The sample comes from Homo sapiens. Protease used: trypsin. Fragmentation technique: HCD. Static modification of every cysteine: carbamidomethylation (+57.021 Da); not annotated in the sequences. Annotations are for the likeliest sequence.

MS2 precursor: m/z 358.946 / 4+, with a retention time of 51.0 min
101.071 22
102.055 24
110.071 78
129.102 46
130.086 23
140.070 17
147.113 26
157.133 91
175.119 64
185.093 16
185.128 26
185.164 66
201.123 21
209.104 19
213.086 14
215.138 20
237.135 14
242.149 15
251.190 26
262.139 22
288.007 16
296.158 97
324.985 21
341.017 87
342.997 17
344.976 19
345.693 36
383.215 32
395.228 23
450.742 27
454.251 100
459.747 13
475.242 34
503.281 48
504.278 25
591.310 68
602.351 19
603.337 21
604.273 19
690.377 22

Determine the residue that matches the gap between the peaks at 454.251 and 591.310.
The interval measures 137.059 and matches histidine (H), residue mass 137.059.

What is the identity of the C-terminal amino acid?
Arginine [R].

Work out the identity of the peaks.
175.119  y1
383.215  y3
454.251  y4
591.310  y5
296.158  y5++
690.377  y6
345.693  y6++
395.228  y7++
459.747  y8++
185.128  b2
450.742  y8-H2O++
157.133  a2
209.104  internal HA
237.135  internal VH
242.149  internal LQ
101.071  Q immonium
102.055  E immonium
110.071  H immonium

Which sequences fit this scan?
ALQTTEVVHAHAR - 0.99

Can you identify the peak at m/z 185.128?
m/z 185.128 represents b2, namely the first 2 residues (AL), charge 1+.

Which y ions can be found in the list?
y1, y3, y4, y5, y6, y7 and y8.

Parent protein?
Tektin-like protein 1 (TEKTL1, Q8IYK2), residues 119 to 131.

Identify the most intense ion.
Identity of m/z 454.251: y4 - the last 4 residues (AHAR), charge 1+.